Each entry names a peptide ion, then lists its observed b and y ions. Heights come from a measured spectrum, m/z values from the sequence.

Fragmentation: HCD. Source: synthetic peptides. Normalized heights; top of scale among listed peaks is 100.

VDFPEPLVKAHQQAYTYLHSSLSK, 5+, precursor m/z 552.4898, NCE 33
147.113 / 14 [y1]; 215.103 / 29 [b2]; 234.145 / 11 [y2]; 329.680 / 13 [y6²⁺]; 347.229 / 2 [y3]; 362.171 / 5 [b3]; 386.222 / 5 [y7²⁺]; 434.261 / 7 [y4];
467.753 / 3 [y8²⁺]; 509.260 / 3 [y13³⁺]; 518.277 / 6 [y9²⁺]; 521.293 / 24 [y5]; 599.809 / 4 [y10²⁺]; 617.335 / 3 [b11²⁺]; 621.323 / 8 [y16³⁺]; 635.327 / 4 [y11²⁺];
654.346 / 6 [y17³⁺]; 658.352 / 28 [y6]; 692.041 / 7 [y18³⁺]; 724.392 / 100 [y19³⁺]; 763.386 / 7 [y13²⁺]; 767.406 / 6 [y20³⁺]; 771.436 / 11 [y7]; 799.757 / 7 [y21³⁺];
867.434 / 7 [y15²⁺]; 931.481 / 9 [y16²⁺]; 934.499 / 10 [y8]; 981.016 / 10 [y17²⁺]; 1035.547 / 9 [y9]; 1037.558 / 6 [y18²⁺]; 1086.084 / 11 [y19²⁺]; 1198.610 / 8 [y10];
1269.647 / 5 [y11]; 1397.706 / 3 [y12]

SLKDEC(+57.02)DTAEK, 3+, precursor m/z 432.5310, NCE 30
147.113 / 57 [y1]; 201.123 / 32 [b2]; 224.624 / 2 [y4²⁺]; 276.155 / 27 [y2]; 287.148 / 2 [b5²⁺]; 347.193 / 47 [y3]; 362.153 / 2 [y6²⁺]; 444.245 / 12 [b4];
448.240 / 61 [y4]; 475.200 / 2 [b8²⁺]; 548.235 / 100 [y9²⁺]; 563.267 / 56 [y5]; 573.288 / 22 [b5]; 604.777 / 13 [y10²⁺]; 723.298 / 13 [y6]; 733.319 / 2 [b6];
848.345 / 8 [b7]; 852.340 / 11 [y7]; 967.367 / 43 [y8]

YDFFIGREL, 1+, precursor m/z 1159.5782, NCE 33
279.098 / 10 [b2]; 426.166 / 34 [b3]; 474.267 / 7 [y4]; 573.234 / 13 [b4]; 734.420 / 8 [y6]; 881.488 / 100 [y7]; 899.441 / 12 [b7]

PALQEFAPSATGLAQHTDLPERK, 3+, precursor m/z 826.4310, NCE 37
147.113 / 5 [y1]; 169.097 / 100 [b2]; 282.181 / 39 [b3]; 303.214 / 11 [y2]; 410.240 / 20 [b4]; 498.267 / 6 [y8²⁺]; 529.309 / 41 [y4]; 539.282 / 14 [b5];
562.296 / 5 [y9²⁺]; 642.393 / 64 [y5]; 682.868 / 7 [y12²⁺]; 686.351 / 7 [b6]; 733.392 / 8 [y13²⁺]; 757.420 / 21 [y6]; 768.910 / 4 [y14²⁺]; 812.426 / 5 [y15²⁺];
858.468 / 22 [y7]; 860.936 / 26 [b17²⁺]; 860.952 / 26 [y16²⁺]; 896.471 / 11 [y17²⁺]; 995.527 / 26 [y8]; 1123.585 / 18 [y9]; 1194.623 / 23 [y10]; 1307.707 / 4 [y11];
1364.728 / 13 [y12]; 1465.776 / 11 [y13]; 1536.813 / 5 [y14]; 1623.845 / 6 [y15]; 1720.898 / 8 [y16]

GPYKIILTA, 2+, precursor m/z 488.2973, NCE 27
155.081 / 14 [b2]; 191.103 / 100 [y2]; 304.187 / 7 [y3]; 318.145 / 7 [b3]; 336.708 / 3 [b6²⁺]; 393.250 / 7 [b7²⁺]; 417.271 / 1 [y4]; 443.773 / 18 [b8²⁺];
446.240 / 11 [b4]; 459.787 / 5 [y8²⁺]; 559.324 / 22 [b5]; 658.450 / 6 [y6]; 672.408 / 60 [b6]; 785.492 / 97 [b7]; 821.513 / 11 [y7]; 886.540 / 18 [b8]

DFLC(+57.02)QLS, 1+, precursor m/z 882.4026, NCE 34
106.050 / 13 [y1]; 263.103 / 100 [b2]; 347.193 / 10 [y3]; 376.187 / 58 [b3]; 507.223 / 16 [y4]; 536.217 / 32 [b4]; 664.276 / 20 [b5]; 777.360 / 15 [b6]

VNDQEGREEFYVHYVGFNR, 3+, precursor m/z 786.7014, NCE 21
175.119 / 8 [y1]; 446.725 / 71 [y7²⁺]; 493.252 / 39 [y4]; 496.259 / 14 [y8²⁺]; 577.791 / 7 [y9²⁺]; 592.320 / 55 [y5]; 602.765 / 9 [b10²⁺]; 651.325 / 23 [y10²⁺];
684.297 / 26 [b11²⁺]; 715.846 / 7 [y11²⁺]; 733.831 / 16 [b12²⁺]; 755.383 / 87 [y6]; 780.367 / 20 [y12²⁺]; 802.360 / 100 [b13²⁺]; 883.892 / 56 [b14²⁺]; 886.929 / 10 [y14²⁺];
892.442 / 54 [y7]; 933.426 / 29 [b15²⁺]; 961.937 / 10 [b16²⁺]; 991.511 / 9 [y8]; 1057.454 / 15 [b9]; 1367.586 / 17 [b11]; 1466.655 / 25 [b12]

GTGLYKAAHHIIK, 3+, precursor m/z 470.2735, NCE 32
147.113 / 62 [y1]; 159.076 / 39 [b2]; 216.098 / 14 [b3]; 255.674 / 23 [y4²⁺]; 260.197 / 36 [y2]; 324.203 / 7 [y5²⁺]; 329.182 / 4 [b4]; 373.281 / 15 [y3];
395.240 / 8 [y7²⁺]; 459.288 / 31 [y8²⁺]; 510.340 / 29 [y4]; 518.770 / 29 [b10²⁺]; 540.819 / 64 [y9²⁺]; 575.312 / 15 [b11²⁺]; 597.361 / 17 [y10²⁺]; 625.872 / 100 [y11²⁺];
631.854 / 6 [b12²⁺]; 647.399 / 17 [y5]; 718.436 / 22 [y6]; 762.414 / 12 [b8]; 789.473 / 52 [y7]; 899.473 / 22 [b9]; 917.568 / 17 [y8]; 1080.631 / 8 [y9]

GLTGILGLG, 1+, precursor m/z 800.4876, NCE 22
171.113 / 1 [b2]; 189.123 / 1 [y2]; 246.145 / 1 [y3]; 272.160 / 2 [b3]; 329.182 / 6 [b4]; 359.229 / 11 [y4]; 442.266 / 46 [b5]; 472.313 / 2 [y5];
529.334 / 5 [y6]; 555.350 / 64 [b6]; 612.372 / 41 [b7]; 630.382 / 8 [y7]; 725.456 / 100 [b8]; 743.466 / 1 [y8]

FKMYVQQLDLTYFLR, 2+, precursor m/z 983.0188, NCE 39
175.119 / 40 [y1]; 276.171 / 57 [b2]; 288.203 / 11 [y2]; 407.211 / 54 [b3]; 435.271 / 13 [y3]; 570.274 / 15 [b4]; 598.335 / 17 [y4]; 669.343 / 9 [b5];
699.382 / 20 [y5]; 797.401 / 2 [b6]; 812.466 / 100 [y6]; 909.485 / 2 [y14²⁺]; 927.493 / 38 [y7]; 1040.578 / 41 [y8]; 1168.636 / 42 [y9]; 1296.695 / 58 [y10];
1395.763 / 40 [y11]; 1558.826 / 26 [y12]; 1689.867 / 15 [y13]

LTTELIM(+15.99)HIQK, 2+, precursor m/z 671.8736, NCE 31
147.113 / 17 [y1]; 215.139 / 23 [b2]; 275.171 / 11 [y2]; 388.255 / 9 [y3]; 393.221 / 1 [y6²⁺]; 445.229 / 14 [b4]; 449.763 / 6 [y7²⁺]; 514.284 / 6 [y8²⁺];
525.314 / 20 [y4]; 558.313 / 8 [b5]; 564.808 / 23 [y9²⁺]; 615.332 / 14 [y10²⁺]; 672.350 / 100 [y5]; 785.434 / 36 [y6]; 898.518 / 30 [y7]; 955.492 / 7 [b8];
1027.560 / 20 [y8]; 1068.576 / 6 [b9]; 1128.608 / 26 [y9]; 1229.656 / 5 [y10]